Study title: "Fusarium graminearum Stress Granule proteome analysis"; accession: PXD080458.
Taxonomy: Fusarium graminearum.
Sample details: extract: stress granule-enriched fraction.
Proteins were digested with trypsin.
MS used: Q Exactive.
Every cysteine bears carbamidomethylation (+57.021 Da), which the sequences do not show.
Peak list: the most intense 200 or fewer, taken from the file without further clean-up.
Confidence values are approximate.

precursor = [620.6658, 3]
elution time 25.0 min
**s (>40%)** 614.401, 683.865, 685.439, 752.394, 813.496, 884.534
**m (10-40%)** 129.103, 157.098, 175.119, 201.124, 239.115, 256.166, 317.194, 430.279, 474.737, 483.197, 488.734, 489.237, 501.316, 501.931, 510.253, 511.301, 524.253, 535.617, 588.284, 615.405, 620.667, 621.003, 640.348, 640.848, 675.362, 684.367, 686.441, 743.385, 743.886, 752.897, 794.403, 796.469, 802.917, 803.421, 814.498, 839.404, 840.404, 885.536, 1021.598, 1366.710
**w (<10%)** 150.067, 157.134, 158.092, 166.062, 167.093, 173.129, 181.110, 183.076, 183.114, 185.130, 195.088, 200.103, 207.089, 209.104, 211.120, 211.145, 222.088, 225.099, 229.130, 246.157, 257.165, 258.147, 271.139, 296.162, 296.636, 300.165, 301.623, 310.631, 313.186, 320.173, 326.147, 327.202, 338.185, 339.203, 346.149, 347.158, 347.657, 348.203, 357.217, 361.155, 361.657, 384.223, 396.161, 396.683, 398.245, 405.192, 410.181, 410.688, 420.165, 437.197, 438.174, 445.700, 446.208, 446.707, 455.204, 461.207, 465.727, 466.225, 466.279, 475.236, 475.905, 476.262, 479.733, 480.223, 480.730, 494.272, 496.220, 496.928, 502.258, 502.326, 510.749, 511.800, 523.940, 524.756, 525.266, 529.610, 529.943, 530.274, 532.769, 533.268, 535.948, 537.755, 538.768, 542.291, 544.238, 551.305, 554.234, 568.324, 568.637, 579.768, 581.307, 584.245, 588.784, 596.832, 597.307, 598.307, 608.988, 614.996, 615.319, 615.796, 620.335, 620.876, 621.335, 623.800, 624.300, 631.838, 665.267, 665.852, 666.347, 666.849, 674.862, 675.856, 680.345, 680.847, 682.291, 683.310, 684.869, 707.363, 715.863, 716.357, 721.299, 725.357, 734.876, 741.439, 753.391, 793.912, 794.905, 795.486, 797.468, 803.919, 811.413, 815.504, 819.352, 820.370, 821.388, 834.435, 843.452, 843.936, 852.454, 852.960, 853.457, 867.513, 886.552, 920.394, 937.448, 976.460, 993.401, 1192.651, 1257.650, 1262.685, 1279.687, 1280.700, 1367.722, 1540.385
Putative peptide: GVVTHSSGNHAQALALAAR - 99%
Mods: none
Formula: C78H130N28O25
Calculated mass: 1858.9762 Da
Error: -0.3 ppm
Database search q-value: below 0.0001
Source protein: Tryptophan synthase beta chain-like PALP domain-containing protein (FUG_LOCUS35182, A0A2H3FTP3)
Taxon: Gibberella zeae
Order taken from the database: G1-V2
Peak identities:
| m/z | ion |
|---|---|
| 129.103 | a2 |
| 157.098 | b2 |
| 157.134 | int. AL-CO |
| 158.092 | y1-NH3 |
| 173.129 | int. VT-CO |
| 175.119 | y1 |
| 181.110 | int. HA-CO |
| 183.114 | int. VT-H2O |
| 185.130 | int. AL |
| 200.103 | int. AQ |
| 201.124 | int. VT |
| 207.089 | int. HS-H2O |
| 209.104 | int. HA |
| 211.120 | int. TH-CO |
| 225.099 | int. HS |
| 229.130 | y2-NH3 |
| 239.115 | int. TH |
| 246.157 | y2 |
| 256.166 | b3 |
| 271.139 | int. AQA |
| 300.165 | y3-NH3 |
| 313.186 | int. QAL |
| 317.194 | y3 |
| 320.173 | int. VTH-H2O |
| 326.147 | int. THS |
| 327.202 | int. ALAA |
| 338.185 | int. VTH |
| 339.203 | b4-H2O |
| 357.217 | b4 |
| 384.223 | int. AQAL |
| 396.161 | int. SGNH |
| 430.279 | y4 |
| 466.279 | a5 |
| 476.262 | b5-H2O |
| 479.733 | b10-H2O 2+ |
| 480.223 | b10-NH3 2+ |
| 488.734 | b10 2+ |
| 489.237 | b10 2+ isotope |
| 494.272 | b5 |
| 501.316 | y5 |
| 511.301 | y10 2+ |
| 511.800 | y10 2+ isotope |
| 524.253 | b11 2+ |
| 524.756 | b11 2+ isotope |
| 535.617 | y16 3+ |
| 535.948 | y16 3+ isotope |
| 568.324 | y11 2+ |
| 568.637 | y17 3+ |
| 579.768 | b12-NH3 2+ |
| 581.307 | b6 |
| 588.284 | b12 2+ |
| 588.784 | b12 2+ isotope |
| 596.832 | y12 2+ |
| 614.401 | y6 |
| 614.996 | precursor-NH3 3+ |
| 615.405 | y6 isotope |
| 620.667 | precursor 3+ |
| 621.003 | precursor 3+ isotope |
| 621.335 | precursor 3+ 2nd isotope |
| 623.800 | b13 2+ |
| 624.300 | b13 2+ isotope |
| 631.838 | y13-NH3 2+ |
| 640.348 | y13 2+ |
| 640.848 | y13 2+ isotope |
| 674.862 | y14-H2O 2+ |
| 680.345 | b14 2+ |
| 680.847 | b14 2+ isotope |
| 683.865 | y14 2+ |
| 684.367 | y14 2+ isotope |
| 684.869 | y14 2+ 2nd isotope |
| 685.439 | y7 |
| 686.441 | y7 isotope |
| 715.863 | b15 2+ |
| 725.357 | b8 |
| 743.385 | y15-H2O 2+ |
| 743.886 | y15-NH3 2+ |
| 752.394 | y15 2+ |
| 752.897 | y15 2+ isotope |
| 793.912 | y16-H2O 2+ |
| 794.403 | y16-NH3 2+ |
| 794.905 | y16-NH3 2+ isotope |
| 796.469 | y8-NH3 |
| 797.468 | y8-NH3 isotope |
| 802.917 | y16 2+ |
| 803.421 | y16 2+ isotope |
| 803.919 | y16 2+ 2nd isotope |
| 811.413 | a9 |
| 813.496 | y8 |
| 814.498 | y8 isotope |
| 815.504 | y8 2nd isotope |
| 821.388 | b9-H2O |
| 834.435 | b18-H2O 2+ |
| 839.404 | b9 |
| 840.404 | b9 isotope |
| 843.936 | y17-NH3 2+ |
| 852.454 | y17 2+ |
| 852.960 | y17 2+ isotope |
| 853.457 | y17 2+ 2nd isotope |
| 867.513 | y9-NH3 |
| 884.534 | y9 |
| 885.536 | y9 isotope |
| 976.460 | b10 |
| 1021.598 | y10 |
| 1192.651 | y12 |
| 1279.687 | y13 |
| 1280.700 | y13 isotope |
| 1366.710 | y14 |
| 1367.722 | y14 isotope |